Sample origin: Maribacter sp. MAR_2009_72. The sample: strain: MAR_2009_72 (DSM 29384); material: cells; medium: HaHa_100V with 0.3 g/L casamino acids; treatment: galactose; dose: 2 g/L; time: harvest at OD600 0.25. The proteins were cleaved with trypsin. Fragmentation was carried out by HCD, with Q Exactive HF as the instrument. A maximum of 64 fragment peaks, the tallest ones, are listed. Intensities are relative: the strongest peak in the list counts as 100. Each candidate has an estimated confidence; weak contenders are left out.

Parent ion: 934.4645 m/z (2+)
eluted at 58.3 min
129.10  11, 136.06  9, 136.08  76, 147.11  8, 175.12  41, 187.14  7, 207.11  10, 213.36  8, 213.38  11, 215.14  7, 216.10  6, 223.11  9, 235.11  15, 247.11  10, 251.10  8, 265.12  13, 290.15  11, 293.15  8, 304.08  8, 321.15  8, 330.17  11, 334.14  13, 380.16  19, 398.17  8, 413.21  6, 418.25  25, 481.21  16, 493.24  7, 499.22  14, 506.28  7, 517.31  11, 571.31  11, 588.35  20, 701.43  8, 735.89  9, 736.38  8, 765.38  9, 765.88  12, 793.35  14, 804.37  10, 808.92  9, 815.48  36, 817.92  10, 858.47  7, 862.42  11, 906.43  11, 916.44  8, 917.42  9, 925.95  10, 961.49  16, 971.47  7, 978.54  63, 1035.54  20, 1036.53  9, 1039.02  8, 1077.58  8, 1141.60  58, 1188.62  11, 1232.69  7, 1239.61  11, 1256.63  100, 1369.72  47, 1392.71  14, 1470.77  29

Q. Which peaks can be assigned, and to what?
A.
y10	1256.63
imm(Y)	136.08
y8	978.54
y9	1141.60
y11	1369.72
y1	175.12
y7	815.48
y12	1470.77
y3	418.25
y5	588.35
b3-H2O	380.16
b4-H2O	481.21
b2	235.11
b4	499.22
int. YT	265.12
y2	290.15
y10-NH3	1239.61
y9++	571.31
int. TLD	330.17
y4	517.31
p-NH3++	925.95
int. YT-H2O	247.11
a2	207.11
y13-NH3++	808.92
y12++	735.89
int. SY-CO	223.11
y6	701.43
b3	398.17
int. SY	251.10
int. TL	215.14
int. YTLD	493.24
int. TL-CO	187.14

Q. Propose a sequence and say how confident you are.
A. FSYTLDYYNIAVKDR
Estimated probability: 99%
Next best: none found

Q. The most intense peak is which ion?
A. Assignment for m/z 1256.63: y10, i.e. the last 10 residues (DYYNIAVKDR), charge 1+.